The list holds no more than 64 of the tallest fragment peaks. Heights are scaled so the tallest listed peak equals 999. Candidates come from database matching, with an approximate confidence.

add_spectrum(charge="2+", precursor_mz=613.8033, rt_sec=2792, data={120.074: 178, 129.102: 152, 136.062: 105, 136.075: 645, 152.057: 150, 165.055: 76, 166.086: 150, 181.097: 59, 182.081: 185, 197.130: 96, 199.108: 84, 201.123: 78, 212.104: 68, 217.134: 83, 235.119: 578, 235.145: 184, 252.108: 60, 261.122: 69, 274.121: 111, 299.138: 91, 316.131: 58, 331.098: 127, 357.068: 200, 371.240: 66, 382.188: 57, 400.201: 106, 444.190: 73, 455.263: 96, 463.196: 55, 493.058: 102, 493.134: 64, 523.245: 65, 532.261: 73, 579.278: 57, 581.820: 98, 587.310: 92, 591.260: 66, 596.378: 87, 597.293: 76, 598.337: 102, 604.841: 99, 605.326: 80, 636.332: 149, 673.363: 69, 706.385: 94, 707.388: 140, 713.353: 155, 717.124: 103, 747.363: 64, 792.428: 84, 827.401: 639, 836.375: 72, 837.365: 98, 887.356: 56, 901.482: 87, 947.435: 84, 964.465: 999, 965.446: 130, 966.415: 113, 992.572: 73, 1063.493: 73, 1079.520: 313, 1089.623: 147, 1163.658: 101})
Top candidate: YVHNDIFRY
Posterior probability: 0.99
Modified residues: none
Molecular formula: C58H79N15O15
Monoisotopic mass: 1225.5880 Da
Mass error: +3.3 ppm
Intensity explained: 36%
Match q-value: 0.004
Species: Homo sapiens
Peak annotations:
  182.081 y1
  598.337 y4
  713.353 y5
  827.401 y6
  964.465 y7
  532.261 y8^2+
  400.201 b3
  947.435 y7-NH3
  382.188 b3-H2O
  235.145 a2
  136.075 Y immonium

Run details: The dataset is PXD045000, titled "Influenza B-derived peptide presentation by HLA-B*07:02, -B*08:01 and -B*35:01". Biological source: Homo sapiens. Sample details: strain: C1R.B*35:01; material: B-lymphoblastoid cells; genotype: transfected with HLA-B*35:01; treatment: uninfected; extract: HLA class I peptides immunopurified with W6/32 antibody; fraction: pool 1. Data were acquired on peptides that had not been treated with a protease. MS used: Q Exactive.